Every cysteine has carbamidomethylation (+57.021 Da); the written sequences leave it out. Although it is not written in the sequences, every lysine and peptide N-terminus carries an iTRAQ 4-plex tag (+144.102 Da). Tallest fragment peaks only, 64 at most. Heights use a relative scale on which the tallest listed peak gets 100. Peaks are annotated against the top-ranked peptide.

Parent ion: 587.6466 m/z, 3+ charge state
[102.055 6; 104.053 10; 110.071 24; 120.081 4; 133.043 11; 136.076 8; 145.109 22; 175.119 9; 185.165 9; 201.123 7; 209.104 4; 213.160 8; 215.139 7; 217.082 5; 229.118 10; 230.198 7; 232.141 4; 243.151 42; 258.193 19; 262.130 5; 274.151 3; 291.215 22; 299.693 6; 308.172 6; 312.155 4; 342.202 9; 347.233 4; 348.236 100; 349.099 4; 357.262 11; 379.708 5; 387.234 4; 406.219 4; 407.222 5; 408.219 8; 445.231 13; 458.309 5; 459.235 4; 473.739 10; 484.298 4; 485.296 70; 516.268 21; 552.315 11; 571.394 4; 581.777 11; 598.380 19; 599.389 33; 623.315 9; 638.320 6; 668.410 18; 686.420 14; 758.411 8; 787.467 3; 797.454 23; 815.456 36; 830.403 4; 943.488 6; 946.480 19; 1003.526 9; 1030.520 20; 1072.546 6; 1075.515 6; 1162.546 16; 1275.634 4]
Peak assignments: 291.215: y1 +K; 348.236: y2 +G; 485.296: y3 +H; 243.151: y3^2; 598.380: y4 +L; 299.693: y4^2; 758.411: y5 +C; 379.708: y5^2; 408.219: y6^2 +G; 946.480: y7 +M; 473.739: y7^2; 1075.515: y8 +E; 1162.546: y9 +S; 581.777: y9^2; 1275.634: y10 +I; 638.320: y10^2; 258.193: b1 +L; 357.262: b2 +V; 599.389: b4 +EI; 686.420: b5 +S; 815.456: b6 +E; 1003.526: b8 +MG; 668.410: b5-18; 797.454: b6-18; 230.198: a1; 458.309: a3; 571.394: a4; 787.467: a6; 201.123: internal IS; 217.082: internal SE; 229.118: internal VE; 308.172: internal LHG; 342.202: internal VEI; 349.099: internal MGC; 102.055: E immonium; 104.053: M immonium; 110.071: H immonium; 133.043: C(cam) immonium; 145.109: intact tag
Candidate peptides:
#1 LVEISEMGCLHGK - 99%
Modifications: only the fixed ones | Molecular formula: C70[13C]6H129N19[15N]2O22S2 | Monoisotopic mass: 1759.9204 Da | Mass error: -1.4 ppm | Bonds covered: 12 of 12 | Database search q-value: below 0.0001 | Organism: Mus musculus | Neutral mass: 1759.918 Da

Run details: The sample derives from Mus musculus. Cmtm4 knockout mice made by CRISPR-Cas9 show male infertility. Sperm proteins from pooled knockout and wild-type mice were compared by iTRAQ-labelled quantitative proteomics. Sample details: material: sperm; itraq mix: Cmtm4 knockout and wild type. Digestion: trypsin. MS used: Q Exactive.